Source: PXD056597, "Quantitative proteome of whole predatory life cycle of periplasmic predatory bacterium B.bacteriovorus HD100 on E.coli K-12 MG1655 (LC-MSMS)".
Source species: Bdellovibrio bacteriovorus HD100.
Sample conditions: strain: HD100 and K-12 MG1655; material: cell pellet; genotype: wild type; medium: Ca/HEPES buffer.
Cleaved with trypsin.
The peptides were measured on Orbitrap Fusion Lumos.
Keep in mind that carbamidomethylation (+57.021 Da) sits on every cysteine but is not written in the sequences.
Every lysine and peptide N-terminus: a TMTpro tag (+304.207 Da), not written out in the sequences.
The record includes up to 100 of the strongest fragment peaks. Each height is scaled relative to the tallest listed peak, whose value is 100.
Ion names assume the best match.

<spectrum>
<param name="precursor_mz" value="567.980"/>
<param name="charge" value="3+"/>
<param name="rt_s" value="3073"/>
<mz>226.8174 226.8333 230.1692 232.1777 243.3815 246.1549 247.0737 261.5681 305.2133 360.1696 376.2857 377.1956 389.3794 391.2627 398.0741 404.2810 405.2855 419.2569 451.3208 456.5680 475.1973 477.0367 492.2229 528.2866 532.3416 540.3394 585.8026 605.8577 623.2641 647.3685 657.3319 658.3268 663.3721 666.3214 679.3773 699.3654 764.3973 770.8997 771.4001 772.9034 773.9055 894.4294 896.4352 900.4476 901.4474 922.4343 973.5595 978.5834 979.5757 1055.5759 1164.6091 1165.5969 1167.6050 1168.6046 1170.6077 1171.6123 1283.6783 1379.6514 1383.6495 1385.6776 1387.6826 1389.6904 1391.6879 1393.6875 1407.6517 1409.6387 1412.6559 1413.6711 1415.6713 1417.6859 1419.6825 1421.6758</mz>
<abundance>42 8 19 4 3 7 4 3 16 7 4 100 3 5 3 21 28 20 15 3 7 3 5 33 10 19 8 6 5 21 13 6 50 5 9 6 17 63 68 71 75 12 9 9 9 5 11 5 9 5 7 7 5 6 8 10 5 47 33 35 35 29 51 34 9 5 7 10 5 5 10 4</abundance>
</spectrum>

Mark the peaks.
246.1549 → y2 +AR
377.1956 → y3 +M
492.2229 → y4 +D
623.2641 → y5 +M
1055.5759 → y6 +K
528.2866 → y6^2
585.8026 → y7^2 +D
1283.6783 → y8 +I
419.2569 → b1 +N
532.3416 → b2 +I
647.3685 → b3 +D
540.3394 → b4^2 +K
605.8577 → b5^2 +M
663.3721 → b6^2 +D
360.1696 → y3-17
475.1973 → y4-17
391.2627 → a1
679.3773 → internal DKM
305.2133 → tag ion

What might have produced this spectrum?
NIDKMDMAR (0.99)

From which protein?
Lipoprotein (Bd0050, Q6MRM5), residues 69 to 77.